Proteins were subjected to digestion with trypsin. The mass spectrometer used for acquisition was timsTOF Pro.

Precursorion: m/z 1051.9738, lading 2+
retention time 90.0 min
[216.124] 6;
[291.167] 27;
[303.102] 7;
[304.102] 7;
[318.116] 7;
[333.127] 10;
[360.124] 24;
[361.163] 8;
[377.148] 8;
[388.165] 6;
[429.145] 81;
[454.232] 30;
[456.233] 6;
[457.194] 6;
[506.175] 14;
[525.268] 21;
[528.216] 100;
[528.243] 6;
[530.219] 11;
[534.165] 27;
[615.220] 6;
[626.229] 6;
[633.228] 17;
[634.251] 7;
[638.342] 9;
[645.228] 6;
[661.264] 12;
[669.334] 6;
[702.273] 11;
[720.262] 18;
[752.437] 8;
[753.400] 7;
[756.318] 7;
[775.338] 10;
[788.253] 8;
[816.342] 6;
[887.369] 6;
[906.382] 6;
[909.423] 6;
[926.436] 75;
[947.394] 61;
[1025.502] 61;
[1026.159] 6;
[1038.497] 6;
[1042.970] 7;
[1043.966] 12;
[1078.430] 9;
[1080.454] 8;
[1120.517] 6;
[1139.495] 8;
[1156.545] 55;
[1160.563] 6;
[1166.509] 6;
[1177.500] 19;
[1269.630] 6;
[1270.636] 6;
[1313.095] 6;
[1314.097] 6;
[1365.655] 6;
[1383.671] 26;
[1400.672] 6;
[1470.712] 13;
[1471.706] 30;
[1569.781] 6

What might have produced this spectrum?
1. (ac)-MEGC(pam)VSNLMVC(pam)NLAYSGK - 0.99

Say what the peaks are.
m/z 291.17: y3+
m/z 303.10: b2+
m/z 360.12: b3+
m/z 388.17: internal VC(pam)N
m/z 454.23: y4+
m/z 506.18: a4+
m/z 525.27: y5+
m/z 534.17: b4+
m/z 615.22: b5-H2O+
m/z 633.23: b5+
m/z 638.34: y6+
m/z 720.26: b6+
m/z 909.42: y8-NH3+
m/z 926.44: y8+
m/z 947.39: b8+
m/z 1025.50: y9+
m/z 1042.97: precursor-H2O++
m/z 1078.43: b9+
m/z 1156.55: y10+
m/z 1177.50: b10+
m/z 1269.63: y11+
m/z 1270.64: y11+ 13C
m/z 1365.66: y12-H2O+
m/z 1383.67: y12+
m/z 1470.71: y13+
m/z 1569.78: y14+

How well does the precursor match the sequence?
Theory gives m/z 1051.9725; the error is then +1.2 ppm.

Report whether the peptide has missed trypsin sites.
Missed sites: 0.

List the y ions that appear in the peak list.
y3, y4, y5, y6, y8, y9, y10, y11, y12, y13 and y14.

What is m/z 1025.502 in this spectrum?
Peak at m/z 1025.502, assigned y9+: the last 9 residues (VCNLAYSGK), charge 1+.